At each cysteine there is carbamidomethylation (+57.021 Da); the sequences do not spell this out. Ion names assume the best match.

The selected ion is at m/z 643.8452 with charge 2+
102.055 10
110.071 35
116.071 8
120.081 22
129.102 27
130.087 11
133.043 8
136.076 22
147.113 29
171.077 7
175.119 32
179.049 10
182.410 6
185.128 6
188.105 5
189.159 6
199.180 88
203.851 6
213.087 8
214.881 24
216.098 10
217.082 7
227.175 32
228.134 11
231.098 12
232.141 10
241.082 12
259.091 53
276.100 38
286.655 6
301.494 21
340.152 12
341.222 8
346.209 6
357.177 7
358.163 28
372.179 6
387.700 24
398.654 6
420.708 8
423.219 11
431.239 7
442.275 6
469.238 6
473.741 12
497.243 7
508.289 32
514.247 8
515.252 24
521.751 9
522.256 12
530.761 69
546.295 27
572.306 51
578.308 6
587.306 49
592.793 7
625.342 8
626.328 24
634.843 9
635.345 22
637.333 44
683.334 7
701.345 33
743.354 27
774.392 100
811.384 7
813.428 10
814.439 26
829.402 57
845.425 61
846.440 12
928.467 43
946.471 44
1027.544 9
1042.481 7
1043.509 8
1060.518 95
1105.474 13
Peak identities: 175.119: y1; 232.141: y2; 508.289: y4; 637.333: y5; 774.392: y6; 387.700: y6++; 845.425: y7; 423.219: y7++; 946.471: y8; 473.741: y8++; 1060.518: y9; 530.761: y9++; 587.306: y10++; 227.175: b2; 341.222: b3; 928.467: y8-H2O; 521.751: y9-H2O++; 522.256: y9-NH3++; 578.308: y10-H2O++; 199.180: a2; 634.843: precursor-H2O++; 188.105: int(NT-CO); 216.098: int(NT); 228.134: int(LN); 102.055: imm. E; 110.071: imm. H; 136.076: imm. Y
Best match: LLNTAHEYLGR (very high, 99%)
PTMs: none; Formula: C57H91N17O17; Calculated mass: 1285.6779 Da; Precursor error: -1.6 ppm; Matched intensity: 52%; Peptide ends: one end was not made by the enzyme; Stretches of unproven order: Y8-L9

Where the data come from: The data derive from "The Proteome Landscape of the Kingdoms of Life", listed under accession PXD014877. The sample: organism: Gallus gallus; fraction: high-pH fraction 7. Proteins were cut into peptides with trypsin. Instrument: Q Exactive (fragmentation by HCD).